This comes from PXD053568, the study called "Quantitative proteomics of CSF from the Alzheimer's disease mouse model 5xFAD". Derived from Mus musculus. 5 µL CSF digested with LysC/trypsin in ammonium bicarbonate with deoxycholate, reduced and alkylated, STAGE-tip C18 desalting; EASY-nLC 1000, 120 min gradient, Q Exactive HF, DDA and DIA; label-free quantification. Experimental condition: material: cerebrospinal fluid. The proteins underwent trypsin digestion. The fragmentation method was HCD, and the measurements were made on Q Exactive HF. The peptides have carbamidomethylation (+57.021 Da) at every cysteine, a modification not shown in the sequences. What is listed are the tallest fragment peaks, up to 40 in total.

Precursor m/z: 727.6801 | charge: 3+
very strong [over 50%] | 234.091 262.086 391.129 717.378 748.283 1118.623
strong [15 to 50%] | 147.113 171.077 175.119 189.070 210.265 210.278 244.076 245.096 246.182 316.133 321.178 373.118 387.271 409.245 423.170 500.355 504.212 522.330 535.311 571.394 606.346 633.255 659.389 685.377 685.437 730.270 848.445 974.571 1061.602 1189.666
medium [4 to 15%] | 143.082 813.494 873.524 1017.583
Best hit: CTELEDPM[Oxidation]AGSTTIHLYVK
Estimated probability: 99%
PTMs: oxidation on M8
Mass error: +2.5 ppm
Bond coverage: 15 of 18
Species: Mus musculus
Stretches of unproven order: C1-T2, P7-M8, T13-I14
Annotated peaks:
- 147.113: y1
- 234.091: a2
- 244.076: b2-H2O
- 245.096: internal-PM[Oxidation]
- 246.182: y2
- 262.086: b2
- 316.133: internal-PM[Oxidation]A
- 373.118: b3-H2O
- 391.129: b3
- 409.245: y3
- 504.212: b4
- 522.330: y4
- 633.255: b5
- 659.389: y5
- 685.377: y13-CH4SO²⁺
- 717.378: y13²⁺
- 730.270: b6-H2O
- 748.283: b6
- 873.524: y7
- 974.571: y8
- 1061.602: y9
- 1118.623: y10
- 1189.666: y11